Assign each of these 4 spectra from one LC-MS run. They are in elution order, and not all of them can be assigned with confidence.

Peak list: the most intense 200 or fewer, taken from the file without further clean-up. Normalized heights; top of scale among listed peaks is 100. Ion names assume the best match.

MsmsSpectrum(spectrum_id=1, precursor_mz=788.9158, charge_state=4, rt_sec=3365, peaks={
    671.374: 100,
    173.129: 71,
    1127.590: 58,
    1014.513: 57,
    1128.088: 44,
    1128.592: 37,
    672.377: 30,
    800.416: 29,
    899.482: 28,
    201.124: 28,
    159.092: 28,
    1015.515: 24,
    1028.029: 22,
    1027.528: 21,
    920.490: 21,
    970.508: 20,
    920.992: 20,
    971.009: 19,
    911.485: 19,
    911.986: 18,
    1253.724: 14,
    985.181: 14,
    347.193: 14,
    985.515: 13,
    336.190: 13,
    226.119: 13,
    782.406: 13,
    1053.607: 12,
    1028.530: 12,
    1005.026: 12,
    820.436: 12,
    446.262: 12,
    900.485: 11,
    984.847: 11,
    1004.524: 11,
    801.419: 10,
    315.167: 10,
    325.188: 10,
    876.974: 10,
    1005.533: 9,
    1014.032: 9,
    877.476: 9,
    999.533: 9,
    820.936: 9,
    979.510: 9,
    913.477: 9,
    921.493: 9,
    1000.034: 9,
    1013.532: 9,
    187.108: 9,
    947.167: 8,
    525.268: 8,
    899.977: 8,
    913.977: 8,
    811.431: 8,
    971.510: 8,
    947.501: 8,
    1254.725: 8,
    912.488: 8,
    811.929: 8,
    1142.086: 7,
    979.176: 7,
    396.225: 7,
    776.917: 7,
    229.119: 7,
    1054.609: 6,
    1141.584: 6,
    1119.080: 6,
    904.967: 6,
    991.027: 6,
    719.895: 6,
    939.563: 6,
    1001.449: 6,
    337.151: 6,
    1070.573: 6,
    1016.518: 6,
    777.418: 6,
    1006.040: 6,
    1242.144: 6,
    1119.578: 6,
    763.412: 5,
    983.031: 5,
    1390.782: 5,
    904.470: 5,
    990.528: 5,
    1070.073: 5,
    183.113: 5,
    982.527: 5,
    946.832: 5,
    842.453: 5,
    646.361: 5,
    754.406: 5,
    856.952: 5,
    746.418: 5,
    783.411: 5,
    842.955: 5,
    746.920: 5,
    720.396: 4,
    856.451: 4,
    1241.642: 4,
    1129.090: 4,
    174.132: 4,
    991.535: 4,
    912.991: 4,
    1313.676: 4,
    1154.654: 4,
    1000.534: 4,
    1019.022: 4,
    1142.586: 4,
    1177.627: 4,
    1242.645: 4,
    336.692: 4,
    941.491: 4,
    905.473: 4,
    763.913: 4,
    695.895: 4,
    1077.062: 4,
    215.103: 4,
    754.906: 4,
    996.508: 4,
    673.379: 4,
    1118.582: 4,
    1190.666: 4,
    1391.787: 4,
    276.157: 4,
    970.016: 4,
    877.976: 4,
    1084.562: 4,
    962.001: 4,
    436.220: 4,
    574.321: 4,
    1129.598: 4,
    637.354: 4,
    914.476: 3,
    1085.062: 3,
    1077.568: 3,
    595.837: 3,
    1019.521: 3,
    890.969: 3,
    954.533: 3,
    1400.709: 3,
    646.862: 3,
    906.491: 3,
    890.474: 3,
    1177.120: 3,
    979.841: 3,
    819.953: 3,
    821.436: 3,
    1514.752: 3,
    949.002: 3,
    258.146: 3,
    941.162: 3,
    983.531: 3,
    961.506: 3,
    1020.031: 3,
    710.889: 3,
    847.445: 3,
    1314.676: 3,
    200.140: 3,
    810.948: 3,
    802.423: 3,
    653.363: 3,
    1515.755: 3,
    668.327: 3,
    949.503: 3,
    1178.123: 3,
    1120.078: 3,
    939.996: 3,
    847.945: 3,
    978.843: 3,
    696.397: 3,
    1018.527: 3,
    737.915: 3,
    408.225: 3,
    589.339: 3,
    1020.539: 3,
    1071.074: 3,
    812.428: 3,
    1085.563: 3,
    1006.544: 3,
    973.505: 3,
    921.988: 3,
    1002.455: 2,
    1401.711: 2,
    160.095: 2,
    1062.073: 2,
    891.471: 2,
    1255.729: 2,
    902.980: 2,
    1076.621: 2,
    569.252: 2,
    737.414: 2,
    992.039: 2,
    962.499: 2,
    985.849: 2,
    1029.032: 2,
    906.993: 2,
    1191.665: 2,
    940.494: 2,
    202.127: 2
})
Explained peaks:
ion	m/z
y2+	276.157
y3+	347.193
y4+	446.262
y5+	574.321
y6+	671.374
y6++	336.190
y7+	800.416
y8+	899.482
y9+	1014.513
y10+	1127.590
y11+	1313.676
y12+	1400.709
y13+	1514.752
y25+++	946.832
y26+++	984.847
b2+	201.124
b3+	315.167
b11+	1154.654
b12+	1253.724
b13+	1390.782
b13++	695.895
b14++	746.418
b15++	819.953
b16++	876.974
b17++	920.490
b18++	1013.532
b19++	1070.073
b21++	1177.120
b22++	1241.642
y2-H2O+	258.146
y6-H2O+	653.363
y7-H2O+	782.406
y9-H2O+	996.508
b2-H2O+	183.113
b14-H2O++	737.414
b15-H2O++	810.948
b17-H2O++	911.485
b18-H2O++	1004.524
b20-H2O++	1118.582
b20-NH3++	1119.080
a2+	173.129
DV-CO internal	187.108
DV internal	215.103
PQ internal	226.119
LD internal	229.119
PQV internal	325.188
PQVA internal	396.225
PQVAE internal	525.268
imm W	159.092
imm W isotope	160.095
a2+ isotope	174.132
b2+ isotope	202.127
y6++ isotope	336.692
y6+ isotope	672.377
y6+ 2nd isotope	673.379
b13++ isotope	696.397
b14-H2O++ isotope	737.915
b14++ isotope	746.920
y7-H2O+ isotope	783.411
y7+ isotope	801.419
y7+ 2nd isotope	802.423
b16++ isotope	877.476
b16++ 2nd isotope	877.976
y8+ isotope	900.485
b17-H2O++ isotope	911.986
b17-H2O++ 2nd isotope	912.488
b17-H2O++ 3rd isotope	912.991
b17++ isotope	920.992
b17++ 2nd isotope	921.493
b17++ 3rd isotope	921.988
y25+++ isotope	947.167
y25+++ 2nd isotope	947.501
y26+++ isotope	985.181
y26+++ 2nd isotope	985.515
y26+++ 3rd isotope	985.849
b18-H2O++ isotope	1005.026
b18-H2O++ 2nd isotope	1005.533
b18-H2O++ 3rd isotope	1006.040
b18++ isotope	1014.032
y9+ isotope	1015.515
y9+ 2nd isotope	1016.518
b19++ isotope	1070.573
b19++ 2nd isotope	1071.074
b20-NH3++ isotope	1119.578
b20-NH3++ 2nd isotope	1120.078
y10+ isotope	1128.592
y10+ 2nd isotope	1129.598
b21++ isotope	1177.627
b21++ 2nd isotope	1178.123
b22++ isotope	1242.144
b22++ 2nd isotope	1242.645
b12+ isotope	1254.725
b12+ 2nd isotope	1255.729
y11+ isotope	1314.676
b13+ isotope	1391.787
y12+ isotope	1401.711
y13+ isotope	1515.755
Proposed peptide: TVNPGITRTTLVHTFNSWLDVEPQVAEK (confidence 98%)
Formula: C141H222N38O44
Mass error: +1.2 ppm
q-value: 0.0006
Protein's organism: Drosophila melanogaster
Neutral mass: 3151.634 Da
Peptide ends: one end was not made by the enzyme
Order taken from the database: T1-V2, P4-L11, E27-K28

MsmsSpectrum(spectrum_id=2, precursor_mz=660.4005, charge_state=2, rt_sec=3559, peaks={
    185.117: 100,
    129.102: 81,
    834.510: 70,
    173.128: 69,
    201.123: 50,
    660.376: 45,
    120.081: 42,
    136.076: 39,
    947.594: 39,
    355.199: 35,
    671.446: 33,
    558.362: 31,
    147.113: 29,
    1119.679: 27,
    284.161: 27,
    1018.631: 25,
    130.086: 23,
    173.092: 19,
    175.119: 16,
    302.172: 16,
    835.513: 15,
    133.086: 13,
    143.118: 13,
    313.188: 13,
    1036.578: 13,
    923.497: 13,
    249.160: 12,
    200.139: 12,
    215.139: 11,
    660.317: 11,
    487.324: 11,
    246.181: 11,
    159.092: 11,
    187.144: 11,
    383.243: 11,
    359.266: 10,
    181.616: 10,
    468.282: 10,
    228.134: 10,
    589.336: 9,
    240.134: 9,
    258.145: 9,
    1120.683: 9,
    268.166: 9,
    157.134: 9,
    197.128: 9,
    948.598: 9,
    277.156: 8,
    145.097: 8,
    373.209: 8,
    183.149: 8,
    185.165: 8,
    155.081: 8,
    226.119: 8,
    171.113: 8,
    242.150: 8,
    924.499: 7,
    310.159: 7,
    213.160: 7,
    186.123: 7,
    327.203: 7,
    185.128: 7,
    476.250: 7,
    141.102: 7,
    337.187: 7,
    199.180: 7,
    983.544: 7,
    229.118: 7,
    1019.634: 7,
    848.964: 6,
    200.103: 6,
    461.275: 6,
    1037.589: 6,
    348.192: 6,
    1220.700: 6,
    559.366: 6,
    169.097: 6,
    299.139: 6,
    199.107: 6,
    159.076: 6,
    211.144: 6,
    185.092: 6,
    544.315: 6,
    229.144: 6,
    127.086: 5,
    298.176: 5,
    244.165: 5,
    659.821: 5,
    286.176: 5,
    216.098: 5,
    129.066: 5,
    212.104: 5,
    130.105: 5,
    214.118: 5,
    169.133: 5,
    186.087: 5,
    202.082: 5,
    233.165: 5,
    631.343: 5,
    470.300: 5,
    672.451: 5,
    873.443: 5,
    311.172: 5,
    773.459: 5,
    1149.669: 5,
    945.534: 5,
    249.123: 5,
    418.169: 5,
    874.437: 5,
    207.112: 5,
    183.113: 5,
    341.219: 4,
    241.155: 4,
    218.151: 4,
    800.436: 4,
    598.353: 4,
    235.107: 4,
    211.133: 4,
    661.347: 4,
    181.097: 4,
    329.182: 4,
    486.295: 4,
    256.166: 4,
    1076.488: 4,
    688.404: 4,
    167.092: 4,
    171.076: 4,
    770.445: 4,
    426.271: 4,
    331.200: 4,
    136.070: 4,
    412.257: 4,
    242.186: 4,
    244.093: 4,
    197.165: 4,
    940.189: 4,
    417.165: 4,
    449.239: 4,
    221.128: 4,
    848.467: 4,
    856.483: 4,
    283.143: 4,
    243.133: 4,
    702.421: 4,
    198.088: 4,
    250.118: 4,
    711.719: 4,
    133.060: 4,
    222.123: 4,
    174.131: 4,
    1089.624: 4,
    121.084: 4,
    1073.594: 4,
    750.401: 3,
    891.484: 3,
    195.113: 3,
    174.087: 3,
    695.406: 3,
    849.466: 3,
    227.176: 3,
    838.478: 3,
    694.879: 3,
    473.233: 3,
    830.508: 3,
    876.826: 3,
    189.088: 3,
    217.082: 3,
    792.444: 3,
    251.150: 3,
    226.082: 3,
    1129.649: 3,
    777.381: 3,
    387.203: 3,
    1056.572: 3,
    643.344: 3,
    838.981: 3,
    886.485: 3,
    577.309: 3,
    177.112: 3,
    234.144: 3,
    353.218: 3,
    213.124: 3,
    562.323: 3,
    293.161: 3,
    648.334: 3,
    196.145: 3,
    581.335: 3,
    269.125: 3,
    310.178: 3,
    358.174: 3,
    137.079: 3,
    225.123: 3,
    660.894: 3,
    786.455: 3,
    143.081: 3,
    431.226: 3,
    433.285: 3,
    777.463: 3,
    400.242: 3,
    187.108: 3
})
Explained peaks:
ion	m/z
y1+	147.113
y2+	246.181
y3+	359.266
y4+	487.324
y5+	558.362
y6+	671.446
y7+	834.510
y8+	947.594
y9+	1018.631
y10+	1119.679
b2+	201.123
b3+	302.172
b4+	373.209
b5+	486.295
y1-H2O+	129.102
y1-NH3+	130.086
y4-NH3+	470.300
b2-H2O+	183.113
b3-H2O+	284.161
b4-H2O+	355.199
b5-H2O+	468.282
b6-H2O+	631.343
a2+	173.128
TA-CO internal	145.097
TA-H2O internal	155.081
AL-CO internal	157.134
TA internal	173.092
AL internal	185.128
LV-CO internal	185.165
LT-CO internal	187.144
LT-H2O internal	197.128
AQ internal	200.103
LV internal	213.160
LT internal	215.139
QL internal	242.150
LY-CO internal	249.160
LTA-H2O internal	268.166
LY internal	277.156
LTA internal	286.176
IAQ internal	313.188
QLV internal	341.219
ALY internal	348.192
AQLV internal	412.257
IAQL internal	426.271
TALY internal	449.239
ALYI internal	461.275
YIAQ internal	476.250
imm Y	136.076
y1-H2O+ isotope	130.105
imm Y isotope	137.079
a2+ isotope	174.131
y5+ isotope	559.366
y6+ isotope	672.451
y7+ isotope	835.513
y8+ isotope	948.598
y9+ isotope	1019.634
y10+ isotope	1120.683
Proposed peptide: SLTALYIAQLVK (confidence 99%)
Formula: C62H106N14O17
Mass error: +0.3 ppm
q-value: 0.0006
Neutral mass: 1318.786 Da
Peptide ends: one end was not made by the enzyme
Order taken from the database: S1-L2

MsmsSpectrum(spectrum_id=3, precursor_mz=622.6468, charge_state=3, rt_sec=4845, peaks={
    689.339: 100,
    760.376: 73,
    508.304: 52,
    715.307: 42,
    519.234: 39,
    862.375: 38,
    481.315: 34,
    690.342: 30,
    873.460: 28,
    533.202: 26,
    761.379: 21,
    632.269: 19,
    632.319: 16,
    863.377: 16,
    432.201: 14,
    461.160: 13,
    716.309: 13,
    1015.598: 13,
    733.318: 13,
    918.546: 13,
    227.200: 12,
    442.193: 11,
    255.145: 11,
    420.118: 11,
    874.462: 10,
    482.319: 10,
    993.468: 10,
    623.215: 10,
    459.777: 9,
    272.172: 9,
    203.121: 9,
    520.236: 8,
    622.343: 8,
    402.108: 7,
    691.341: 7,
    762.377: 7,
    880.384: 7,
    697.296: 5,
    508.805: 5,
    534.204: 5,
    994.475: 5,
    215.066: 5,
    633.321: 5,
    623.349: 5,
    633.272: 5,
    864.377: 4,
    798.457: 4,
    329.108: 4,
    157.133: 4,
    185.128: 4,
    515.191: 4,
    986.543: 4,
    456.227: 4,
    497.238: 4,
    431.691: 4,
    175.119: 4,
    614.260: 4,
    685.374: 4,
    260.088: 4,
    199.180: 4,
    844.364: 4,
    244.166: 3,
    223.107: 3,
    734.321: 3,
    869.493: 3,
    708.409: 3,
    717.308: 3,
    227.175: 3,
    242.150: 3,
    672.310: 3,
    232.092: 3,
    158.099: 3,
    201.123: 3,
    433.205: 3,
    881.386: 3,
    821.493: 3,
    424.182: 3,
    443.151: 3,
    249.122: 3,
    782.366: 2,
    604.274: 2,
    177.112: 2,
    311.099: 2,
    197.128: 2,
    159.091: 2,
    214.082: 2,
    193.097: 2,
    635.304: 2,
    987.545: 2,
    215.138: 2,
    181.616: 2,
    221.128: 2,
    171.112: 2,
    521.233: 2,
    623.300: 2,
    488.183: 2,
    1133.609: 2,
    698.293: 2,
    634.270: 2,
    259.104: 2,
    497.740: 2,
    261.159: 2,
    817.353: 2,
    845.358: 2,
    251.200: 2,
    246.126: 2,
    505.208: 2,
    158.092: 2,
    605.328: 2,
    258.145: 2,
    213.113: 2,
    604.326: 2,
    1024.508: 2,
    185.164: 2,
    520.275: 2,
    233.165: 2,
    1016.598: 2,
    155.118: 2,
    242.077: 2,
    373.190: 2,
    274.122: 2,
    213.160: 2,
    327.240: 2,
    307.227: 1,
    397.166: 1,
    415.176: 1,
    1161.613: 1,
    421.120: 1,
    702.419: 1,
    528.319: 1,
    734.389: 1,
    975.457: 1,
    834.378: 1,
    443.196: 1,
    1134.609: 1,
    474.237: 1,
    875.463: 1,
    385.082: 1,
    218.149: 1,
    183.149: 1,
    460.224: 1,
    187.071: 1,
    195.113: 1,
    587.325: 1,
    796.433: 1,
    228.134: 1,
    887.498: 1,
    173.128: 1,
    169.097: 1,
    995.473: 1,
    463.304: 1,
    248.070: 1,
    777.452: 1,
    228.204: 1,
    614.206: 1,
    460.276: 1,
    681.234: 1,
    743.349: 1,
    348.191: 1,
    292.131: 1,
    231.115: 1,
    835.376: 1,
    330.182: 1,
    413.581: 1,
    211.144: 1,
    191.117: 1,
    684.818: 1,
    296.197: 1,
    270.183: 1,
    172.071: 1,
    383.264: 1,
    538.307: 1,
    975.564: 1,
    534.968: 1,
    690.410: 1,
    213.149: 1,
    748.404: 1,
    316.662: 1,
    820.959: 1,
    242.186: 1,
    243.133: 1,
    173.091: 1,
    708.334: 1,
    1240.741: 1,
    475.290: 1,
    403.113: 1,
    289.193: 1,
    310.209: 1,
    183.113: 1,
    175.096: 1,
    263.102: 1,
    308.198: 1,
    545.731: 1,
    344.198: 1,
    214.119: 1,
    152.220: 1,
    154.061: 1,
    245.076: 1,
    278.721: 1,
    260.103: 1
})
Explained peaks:
ion	m/z
y1+	175.119
y2+	272.172
y3+	432.201
y4+	519.234
y5+	632.319
y5++	316.662
y6+	689.339
y7+	760.376
y8+	873.460
y9+	986.543
y10+	1133.609
b2+	260.088
b3+	420.118
b4+	533.202
b5+	632.269
b6+	733.318
b7+	880.384
b8+	993.468
y1-NH3+	158.092
y2-NH3+	255.145
y3-NH3+	415.176
y6-NH3+	672.310
y7-NH3+	743.349
b2-H2O+	242.077
b3-H2O+	402.108
b4-H2O+	515.191
b5-H2O+	614.260
b6-H2O+	715.307
b7-H2O+	862.375
b8-H2O+	975.457
a2+	232.092
a4+	505.208
a5+	604.274
LA-CO internal	157.133
GI internal	171.112
VT-CO internal	173.128
VT-H2O internal	183.113
LA internal	185.128
LV-CO internal	185.164
LL-CO internal	199.180
VT internal	201.123
LV internal	213.160
TF-CO internal	221.128
LL internal	227.175
FL-CO internal	233.165
LAG internal	242.150
C[Carbamidomethyl]L-CO internal	246.126
SC[Carbamidomethyl] internal	248.070
TF internal	249.122
GIS internal	258.145
FL internal	261.159
C[Carbamidomethyl]L internal	274.122
VTF-H2O internal	330.182
VTF internal	348.191
C[Carbamidomethyl]LV internal	373.190
SC[Carbamidomethyl]LV internal	460.224
C[Carbamidomethyl]LVT internal	474.237
TFLL internal	475.290
b3-H2O+ isotope	403.113
b3+ isotope	421.120
y3+ isotope	433.205
y4+ isotope	520.236
b4+ isotope	534.204
b5+ isotope	633.272
y5+ isotope	633.321
b5+ 2nd isotope	634.270
y6+ isotope	690.342
y6+ 2nd isotope	691.341
b6-H2O+ isotope	716.309
b6-H2O+ 2nd isotope	717.308
b6+ isotope	734.321
y7+ isotope	761.379
y7+ 2nd isotope	762.377
b7-H2O+ isotope	863.377
b7-H2O+ 2nd isotope	864.377
y8+ isotope	874.462
y8+ 2nd isotope	875.463
b7+ isotope	881.386
y9+ isotope	987.545
b8+ isotope	994.475
b8+ 2nd isotope	995.473
y10+ isotope	1134.609
Proposed peptide: [Carbamidomethyl]-DSC[Carbamidomethyl]LVTFLLAGISC[Carbamidomethyl]PR (confidence 70%); none of these (confidence 30%)
Neutral mass: 1864.919 Da

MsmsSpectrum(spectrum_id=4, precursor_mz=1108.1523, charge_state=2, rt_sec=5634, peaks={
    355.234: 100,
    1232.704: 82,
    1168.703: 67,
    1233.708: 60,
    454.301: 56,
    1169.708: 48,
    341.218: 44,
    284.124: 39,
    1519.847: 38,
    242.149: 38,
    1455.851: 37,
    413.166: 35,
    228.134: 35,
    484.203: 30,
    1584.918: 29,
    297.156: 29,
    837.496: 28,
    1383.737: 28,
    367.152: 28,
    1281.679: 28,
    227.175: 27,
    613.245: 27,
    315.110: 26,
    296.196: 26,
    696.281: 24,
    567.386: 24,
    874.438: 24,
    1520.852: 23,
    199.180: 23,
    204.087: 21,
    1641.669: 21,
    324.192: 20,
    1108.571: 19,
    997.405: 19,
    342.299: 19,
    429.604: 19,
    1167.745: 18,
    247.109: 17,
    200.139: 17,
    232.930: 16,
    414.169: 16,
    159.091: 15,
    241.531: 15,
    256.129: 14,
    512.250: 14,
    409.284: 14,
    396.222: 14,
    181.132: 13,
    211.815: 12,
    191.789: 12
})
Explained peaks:
ion	m/z
y7+	837.496
y11+	1232.704
y14+	1519.847
b2+	227.175
b3+	355.234
b4+	454.301
b5+	567.386
y11-CH4SO+	1168.703
y14-CH4SO+	1455.851
a2+	199.180
PAQ internal	297.156
LQV internal	341.218
PAQV internal	396.222
y11-CH4SO+ isotope	1169.708
y11+ isotope	1233.708
y14+ isotope	1520.852
Proposed peptide: LLQVLQSSLPAQVFAM[Oxidation]LIVK via the M+1 peak (confidence 90%)
Formula: C103H176N24O27S
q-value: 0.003
Protein's organism: Drosophila melanogaster
Neutral mass: 2214.290 Da (M+1 peak)
Order taken from the database: S7-L9, P10-V13, F14-K20

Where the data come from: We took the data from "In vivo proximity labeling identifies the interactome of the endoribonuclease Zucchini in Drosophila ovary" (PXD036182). The sample was taken from Drosophila melanogaster. TurboID proximity labeling in Drosophila ovaries was used to map the proximal proteome of the piRNA biogenesis endoribonuclease Zucchini (Zuc). Biotinylated peptides from ovaries expressing Zuc-TurboID were compared with a control TurboID construct, here a nuclear export signal (NES) TurboID. Conditions of this sample: material: ovary; genotype: transgenic Zucchini-TurboID; treatment: bait: Zucchini-TurboID; extract: streptavidin-enriched biotinylated peptides. The enzyme used for digestion was trypsin. The instrument in this experiment was Orbitrap Eclipse; ions were fragmented by HCD.